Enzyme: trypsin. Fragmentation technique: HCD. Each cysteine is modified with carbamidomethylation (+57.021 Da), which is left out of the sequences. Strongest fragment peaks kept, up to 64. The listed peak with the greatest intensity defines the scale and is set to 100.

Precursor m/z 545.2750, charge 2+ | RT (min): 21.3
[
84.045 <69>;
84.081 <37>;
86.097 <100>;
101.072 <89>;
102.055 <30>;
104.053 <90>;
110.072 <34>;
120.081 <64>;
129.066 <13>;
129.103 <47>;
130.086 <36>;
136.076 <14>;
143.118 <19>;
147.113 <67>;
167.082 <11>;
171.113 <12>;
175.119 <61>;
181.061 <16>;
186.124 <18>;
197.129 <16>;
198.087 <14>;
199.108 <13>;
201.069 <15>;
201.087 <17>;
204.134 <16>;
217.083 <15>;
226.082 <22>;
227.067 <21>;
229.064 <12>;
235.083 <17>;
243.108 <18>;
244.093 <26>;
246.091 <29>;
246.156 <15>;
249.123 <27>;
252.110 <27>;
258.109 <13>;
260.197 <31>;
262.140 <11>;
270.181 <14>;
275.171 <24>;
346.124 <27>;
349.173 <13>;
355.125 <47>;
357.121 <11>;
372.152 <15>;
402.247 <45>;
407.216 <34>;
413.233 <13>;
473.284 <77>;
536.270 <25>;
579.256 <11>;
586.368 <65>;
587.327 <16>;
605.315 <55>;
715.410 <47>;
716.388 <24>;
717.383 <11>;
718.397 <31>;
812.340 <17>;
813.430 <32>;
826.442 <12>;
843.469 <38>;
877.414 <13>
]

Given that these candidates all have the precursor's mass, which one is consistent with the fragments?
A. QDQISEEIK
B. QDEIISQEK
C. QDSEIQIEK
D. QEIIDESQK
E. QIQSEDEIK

A = QDQISEEIK. Looking at matched b and y ions, we get 6 for A, 2 for B, 2 for C, 3 for D and 2 for E.

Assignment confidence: almost certain, 99%
Peaks accounted for: Imm-E-H2O = 84.05, Imm-K-NH3 = 84.08, Imm-L/I = 86.10, a1 = 101.07, Imm-E = 102.06, y1-H2O = 129.10, y1-NH3 = 130.09, y1 = 147.11, b2-H2O = 226.08, b2-NH3 = 227.07, b2 = 244.09, y2 = 260.20, internal-SEE = 346.12, b3-NH3 = 355.13, b3 = 372.15, precursor-H2O++ = 536.27, y5 = 605.32, y6 = 718.40, b7-H2O = 812.34